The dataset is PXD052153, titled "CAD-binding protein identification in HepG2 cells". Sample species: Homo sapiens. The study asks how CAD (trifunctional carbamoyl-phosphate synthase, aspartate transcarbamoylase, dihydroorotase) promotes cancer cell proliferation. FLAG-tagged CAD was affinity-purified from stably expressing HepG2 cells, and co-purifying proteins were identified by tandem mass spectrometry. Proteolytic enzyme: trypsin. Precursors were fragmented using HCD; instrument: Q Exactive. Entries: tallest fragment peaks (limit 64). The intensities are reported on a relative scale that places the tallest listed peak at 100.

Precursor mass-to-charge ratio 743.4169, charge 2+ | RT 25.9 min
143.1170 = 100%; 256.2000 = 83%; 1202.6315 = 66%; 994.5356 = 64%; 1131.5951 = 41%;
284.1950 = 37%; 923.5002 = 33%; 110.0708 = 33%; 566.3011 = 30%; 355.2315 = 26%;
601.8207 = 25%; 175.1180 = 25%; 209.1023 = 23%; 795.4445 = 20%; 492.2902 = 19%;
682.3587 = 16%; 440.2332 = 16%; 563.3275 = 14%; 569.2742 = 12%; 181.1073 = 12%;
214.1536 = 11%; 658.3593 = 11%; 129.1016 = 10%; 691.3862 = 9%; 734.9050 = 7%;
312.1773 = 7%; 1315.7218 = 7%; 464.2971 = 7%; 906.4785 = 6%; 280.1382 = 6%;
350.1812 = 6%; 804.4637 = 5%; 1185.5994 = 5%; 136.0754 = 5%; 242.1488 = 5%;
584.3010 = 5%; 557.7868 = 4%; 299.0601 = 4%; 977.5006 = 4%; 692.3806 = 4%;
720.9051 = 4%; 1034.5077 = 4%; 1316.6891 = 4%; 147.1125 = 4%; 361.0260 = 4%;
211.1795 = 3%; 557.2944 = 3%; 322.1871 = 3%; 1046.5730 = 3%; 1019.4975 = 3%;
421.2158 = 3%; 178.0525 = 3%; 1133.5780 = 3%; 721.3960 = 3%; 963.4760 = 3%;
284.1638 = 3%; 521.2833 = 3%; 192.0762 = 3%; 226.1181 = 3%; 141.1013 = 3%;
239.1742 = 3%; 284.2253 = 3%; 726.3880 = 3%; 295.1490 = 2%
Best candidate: [Carbamidomethyl]-IIAHAQLLEQHR
Certainty: 0.90
Runners-up: none
Mods: carbamidomethylation on the N-terminus
Calculated mass: 1484.8212 Da
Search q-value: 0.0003
Source protein: Multifunctional protein CAD (CAD, P27708)
Position in protein: 843-854
Order not fixed by the main ion series: none
Annotated peaks: 110.0708 Imm-H; 143.1170 a1; 175.1180 y1; 181.1073 internal AH-CO; 209.1023 internal AH; 214.1536 internal QL-CO; 242.1488 internal QL; 256.2000 a2; 280.1382 internal AHA; 284.1950 b2; 295.1490 y2-NH3; 312.1773 y2; 322.1871 internal IAH; 355.2315 b3; 440.2332 y3; 464.2971 a4; 492.2902 b4; 557.2944 y9-H2O++; 557.7868 y9-NH3++; 563.3275 b5; 566.3011 y9++; 569.2742 y4; 601.8207 y10++; 658.3593 y11++; 682.3587 y5; 691.3862 b6; 734.9050 parent-NH3++; 795.4445 y6; 804.4637 b7; 906.4785 y7-NH3; 923.5002 y7; 994.5356 y8; 1131.5951 y9; 1185.5994 y10-NH3; 1202.6315 y10; 1315.7218 y11